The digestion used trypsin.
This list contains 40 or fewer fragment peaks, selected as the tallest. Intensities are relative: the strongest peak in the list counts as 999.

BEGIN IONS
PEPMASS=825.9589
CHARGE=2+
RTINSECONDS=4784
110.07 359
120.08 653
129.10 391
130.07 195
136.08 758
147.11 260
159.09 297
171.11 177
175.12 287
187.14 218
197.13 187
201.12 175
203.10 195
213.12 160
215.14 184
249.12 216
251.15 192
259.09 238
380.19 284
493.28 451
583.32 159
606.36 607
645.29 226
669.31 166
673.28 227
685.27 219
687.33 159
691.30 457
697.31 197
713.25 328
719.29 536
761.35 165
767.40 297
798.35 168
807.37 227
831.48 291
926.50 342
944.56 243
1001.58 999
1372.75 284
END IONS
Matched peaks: 1001.58 (b9) | 120.08 (imm(F)) | 606.36 (b5) | 493.28 (b4) | 110.07 (imm(H)) | 831.48 (b7) | 380.19 (b3) | 1372.75 (b12) | 944.56 (b8) | 251.15 (b2)
Top candidate: LHEILPQLGIEEIF
Probability: 0.99
Modified residues: none; Theoretical neutral mass: 1649.9029 Da; Cleavages seen: 8 of 13; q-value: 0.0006; Cleavage: one end was not made by the enzyme